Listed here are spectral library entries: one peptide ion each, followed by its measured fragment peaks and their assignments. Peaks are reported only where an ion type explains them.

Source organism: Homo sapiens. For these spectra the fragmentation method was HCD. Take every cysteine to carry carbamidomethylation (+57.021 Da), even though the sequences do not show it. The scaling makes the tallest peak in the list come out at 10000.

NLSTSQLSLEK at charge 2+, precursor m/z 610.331
```text
129.102 427 y1-18,
147.113 354 y1,
189.087 217 internal ST,
200.139 8813 a2,
211.107 398 b2-17,
216.098 218 internal SQ,
228.135 2822 b2,
276.156 301 y2,
297.155 238 b3-18,
298.140 229 b3-17,
389.241 313 y3,
476.272 1843 y4,
589.355 831 y5,
717.411 417 y6,
804.447 2222 y7,
905.492 2952 y8,
992.526 10000 y9
```
Confidence in the match: almost certain

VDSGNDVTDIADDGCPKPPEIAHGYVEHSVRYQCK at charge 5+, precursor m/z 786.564
```text
110.072 1874 immonium H,
129.103 2701 y1-18,
147.113 1614 y1,
187.108 6770 a2,
201.124 2961 internal VT,
215.103 8833 b2,
217.082 3029 internal TD,
226.155 3802 internal PK,
229.119 1275 internal DI,
230.078 1499 internal ND,
287.099 1871 internal GND,
302.136 1967 b3,
330.166 1719 internal TDI,
341.146 1278 b4-18,
374.131 5232 internal DSGN,
445.206 1764 a5,
456.173 1828 b5-17,
473.200 2812 b5,
554.934 2386 y13^3+,
571.201 3014 b6-17,
588.228 2090 b6,
687.292 1274 b7,
724.021 4242 y18^3+,
763.362 2941 y12^2+,
783.163 2074 precursor-17^5+,
783.361 2614 precursor-17^5+ 13C,
783.564 2679 precursor-17^5+ 13C2,
783.767 1355 precursor-17^5+ 13C3,
831.893 2961 y13^2+,
871.420 2629 y22^3+,
909.773 2168 y23^3+,
948.110 5004 y24^3+,
971.794 10000 y25^3+,
1009.486 4342 y26^3+,
1047.824 3083 y27^3+,
1048.158 8274 y27^3+ 13C,
1077.529 1292 y8,
1081.504 8309 y28^3+,
1085.528 4707 y18^2+,
1198.114 1546 y20^2+
```
Confidence in the match: almost certain

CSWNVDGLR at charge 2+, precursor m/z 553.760
```text
86.097 10000 immonium L/I,
112.087 1025 immonium R-17,
133.043 3745 a1,
158.092 1137 y1-17,
159.091 6069 immonium W,
175.119 5122 y1,
220.075 4097 a2,
230.059 1090 b2-18,
248.070 2937 b2,
288.203 2932 y2,
301.128 804 internal WN,
345.224 7539 y3,
416.139 952 b3-18,
443.223 687 y4-17,
460.253 2764 y4,
559.319 2583 y5,
656.331 1031 y6-17,
673.362 5312 y6,
859.444 3677 y7
```
Confidence in the match: highly likely

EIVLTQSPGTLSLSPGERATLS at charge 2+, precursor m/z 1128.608
```text
215.140 1398 a2,
243.134 2922 b2,
324.192 867 b3-18,
342.202 4094 b3,
430.228 422 internal LTQS,
455.285 1305 b4,
538.323 794 b5-18,
556.332 935 b5,
666.384 739 b6-18,
684.384 627 b6,
743.405 850 y15^2+,
753.416 755 b7-18,
771.426 834 b7,
786.913 795 y16^2+,
830.438 2620 y8,
917.465 1752 y9,
1030.539 693 y10,
1117.585 2327 y11,
1230.665 1576 y12,
1331.725 604 y13,
1388.751 792 y14,
1485.788 10000 y15,
1572.818 7285 y16,
1700.880 2820 y17,
1801.923 3074 y18,
1915.022 1225 y19
```
Confidence in the match: almost certain

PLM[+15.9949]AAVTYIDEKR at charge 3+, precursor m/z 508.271
```text
136.076 10000 immonium Y,
171.113 632 internal AV,
175.119 1957 y1,
183.150 2224 a2,
211.144 802 b2,
219.080 1216 internal M[+15.9949]A,
290.116 676 internal M[+15.9949]AA,
303.214 1559 y2,
330.688 846 y5^2+,
358.180 1742 b3,
412.218 814 y6^2+,
429.217 887 b4,
432.257 1537 y3,
462.741 879 y7^2+,
500.254 2673 b5,
547.284 6846 y4,
599.324 1869 b6,
656.835 842 y11^2+,
660.368 5049 y5,
682.360 1892 b7-18,
700.375 820 b7,
713.381 1218 y12^2+,
823.429 2766 y6,
924.481 2927 y7,
1023.539 988 y8
```
Confidence in the match: almost certain